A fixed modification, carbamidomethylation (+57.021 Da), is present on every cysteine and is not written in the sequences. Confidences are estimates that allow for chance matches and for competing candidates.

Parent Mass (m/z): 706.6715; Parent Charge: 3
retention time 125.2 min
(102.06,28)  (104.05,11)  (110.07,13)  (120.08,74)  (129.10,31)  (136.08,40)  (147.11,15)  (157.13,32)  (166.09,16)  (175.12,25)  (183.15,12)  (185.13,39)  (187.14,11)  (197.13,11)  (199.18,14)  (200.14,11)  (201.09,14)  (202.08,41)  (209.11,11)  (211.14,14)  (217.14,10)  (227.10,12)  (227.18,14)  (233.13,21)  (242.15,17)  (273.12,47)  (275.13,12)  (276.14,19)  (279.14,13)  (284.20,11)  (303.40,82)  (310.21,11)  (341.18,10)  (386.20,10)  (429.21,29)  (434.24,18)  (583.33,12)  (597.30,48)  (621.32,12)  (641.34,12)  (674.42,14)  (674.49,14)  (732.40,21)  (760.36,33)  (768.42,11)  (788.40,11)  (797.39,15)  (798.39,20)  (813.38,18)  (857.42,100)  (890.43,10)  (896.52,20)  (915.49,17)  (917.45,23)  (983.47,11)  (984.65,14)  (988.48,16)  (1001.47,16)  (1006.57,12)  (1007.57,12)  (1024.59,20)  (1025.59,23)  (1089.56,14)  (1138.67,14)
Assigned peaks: y1 = 175.12, y4 = 434.24, y5 = 597.30, y6 = 760.36, y7 = 857.42, y7²⁺ = 429.21, y9 = 1001.47, b6 = 641.34, b7 = 788.40, b8 = 917.45, b9 = 988.48, y4-NH3²⁺ = 209.11, internal PIV = 310.21, E immonium = 102.06, M immonium = 104.05, F immonium = 120.08, Y immonium = 136.08
Ranking:
- APIVEMFEAEGSPYYSTAR	0.98
Modifications: none; Formula: C95H140N22O31S; Mass error: +7.1 ppm; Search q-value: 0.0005; Protein: Probable methylcrotonoyl-CoA carboxylase beta chain, mitochondrial (Mccc2, Q9V9A7); Location: 522-540; Residues whose order the peaks leave open: A1-M6, G11-S12, S16-A18

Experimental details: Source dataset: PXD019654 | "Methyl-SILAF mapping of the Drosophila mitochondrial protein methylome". Sampled organism(s): Drosophila melanogaster. Proteolysis: trypsin. The fragments were produced by HCD.